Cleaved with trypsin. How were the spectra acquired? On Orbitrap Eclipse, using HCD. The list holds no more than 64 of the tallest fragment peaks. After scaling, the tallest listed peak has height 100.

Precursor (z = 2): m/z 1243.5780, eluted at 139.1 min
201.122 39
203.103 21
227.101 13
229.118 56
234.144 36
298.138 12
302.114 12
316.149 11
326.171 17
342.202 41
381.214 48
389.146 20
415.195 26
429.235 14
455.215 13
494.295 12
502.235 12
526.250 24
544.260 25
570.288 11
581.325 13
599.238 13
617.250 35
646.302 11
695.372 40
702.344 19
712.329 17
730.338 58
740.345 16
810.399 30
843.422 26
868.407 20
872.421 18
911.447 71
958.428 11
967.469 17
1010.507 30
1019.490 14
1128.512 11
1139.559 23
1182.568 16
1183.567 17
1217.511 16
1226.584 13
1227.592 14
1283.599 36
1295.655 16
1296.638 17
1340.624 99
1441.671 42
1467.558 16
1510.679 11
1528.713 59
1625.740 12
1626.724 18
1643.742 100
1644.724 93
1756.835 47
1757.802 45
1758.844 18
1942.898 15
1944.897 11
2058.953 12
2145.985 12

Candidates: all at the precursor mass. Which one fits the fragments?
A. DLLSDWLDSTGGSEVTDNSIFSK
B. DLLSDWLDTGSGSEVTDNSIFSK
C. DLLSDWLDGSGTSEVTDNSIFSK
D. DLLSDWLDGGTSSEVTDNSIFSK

A, i.e. DLLSDWLDSTGGSEVTDNSIFSK. b and y ion matches: 23 for A, 21 for B, 20 for C and 20 for D.

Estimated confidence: 99%
Fragment annotation:
- a2, 201.122
- b2, 229.118
- y2, 234.144
- int LSD-H2O, 298.138
- int DW, 302.114
- int LSD, 316.149
- b3, 342.202
- y3, 381.214
- int SDW, 389.146
- int DWL, 415.195
- b4, 429.235
- y4, 494.295
- b5-H2O, 526.250
- b5, 544.260
- y5, 581.325
- y6, 695.372
- a6, 702.344
- b6-H2O, 712.329
- b6, 730.338
- y7, 810.399
- b7, 843.422
- y8, 911.447
- y9, 1010.507
- b10-H2O, 1128.512
- y10, 1139.559
- y11, 1226.584
- y11 iso1, 1227.592
- y12, 1283.599
- y13, 1340.624
- y14, 1441.671
- y15-H2O, 1510.679
- y15, 1528.713
- y16-H2O, 1625.740
- y16-NH3, 1626.724
- y16, 1643.742
- y17, 1756.835
- y18, 1942.898